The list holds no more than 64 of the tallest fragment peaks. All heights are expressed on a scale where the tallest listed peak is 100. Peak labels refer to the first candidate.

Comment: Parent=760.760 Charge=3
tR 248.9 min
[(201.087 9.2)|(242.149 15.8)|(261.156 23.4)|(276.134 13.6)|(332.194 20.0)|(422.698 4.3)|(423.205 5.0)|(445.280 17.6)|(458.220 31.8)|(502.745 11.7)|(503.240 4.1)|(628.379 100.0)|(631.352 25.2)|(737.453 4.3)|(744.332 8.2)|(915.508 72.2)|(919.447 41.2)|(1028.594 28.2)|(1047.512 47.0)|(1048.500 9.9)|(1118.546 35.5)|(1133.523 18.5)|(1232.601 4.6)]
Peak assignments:
ion	m/z
y6	628.379
y8	919.447
y9	1047.512
y10	1118.546
b3	242.149
b8	737.453
Putative peptide: LGALTPLALAQLAQC(+57.02)MPGTVVR, probable
Modifications: carbamidomethylation on C15; Theoretical neutral mass: 2279.2494 Da; Share of listed intensity explained: 44%; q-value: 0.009; Source protein: Urea amidolyase-related protein (PP_4575, Q88E91); Position in protein: 263-284; Taxon: Pseudomonas putida

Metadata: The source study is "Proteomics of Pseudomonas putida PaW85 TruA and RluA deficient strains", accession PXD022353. Organism of origin: Pseudomonas putida KT2440. Conditions of this sample: strain: PaW85 (KT2440 isogenic); material: whole cells; genotype: rluA deletion; medium: M9 glucose + casamino acids; time: mid-log phase. The protease here was trypsin. The instrument used was LTQ Orbitrap XL.